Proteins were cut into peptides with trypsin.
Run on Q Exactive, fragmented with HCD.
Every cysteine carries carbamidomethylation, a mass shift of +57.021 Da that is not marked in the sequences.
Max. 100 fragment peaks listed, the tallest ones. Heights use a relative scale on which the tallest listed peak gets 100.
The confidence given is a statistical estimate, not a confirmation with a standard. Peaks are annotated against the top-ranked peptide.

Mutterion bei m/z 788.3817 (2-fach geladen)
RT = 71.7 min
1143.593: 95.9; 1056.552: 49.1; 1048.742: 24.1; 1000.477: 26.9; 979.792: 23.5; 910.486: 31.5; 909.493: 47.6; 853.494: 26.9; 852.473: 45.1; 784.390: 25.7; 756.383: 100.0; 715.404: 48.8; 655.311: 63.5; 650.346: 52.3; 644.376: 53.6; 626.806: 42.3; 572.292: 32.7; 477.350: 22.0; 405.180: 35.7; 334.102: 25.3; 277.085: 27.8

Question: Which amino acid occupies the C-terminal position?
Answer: Arginine, i.e. R.

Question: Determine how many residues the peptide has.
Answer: It has 15 residues.

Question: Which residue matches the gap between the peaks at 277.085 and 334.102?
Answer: Between the peaks lies a gap of 57.017, matching glycine (G), for which the residue mass is 57.021.

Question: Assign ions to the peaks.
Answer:
644.38: y6
715.40: y7 +A
852.47: y8 +H
909.49: y9 +G
1056.55: y10 +F
1143.59: y11 +S
572.29: y11²⁺
650.35: y13²⁺ +GV
277.09: b2 +M[+15.9949]E
334.10: b3 +G
756.38: precursor-CH4SO²⁺

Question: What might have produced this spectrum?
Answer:
1. M[+15.9949]EGVSFGHAGAIVER [99%]

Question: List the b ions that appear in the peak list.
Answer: b2 and b3.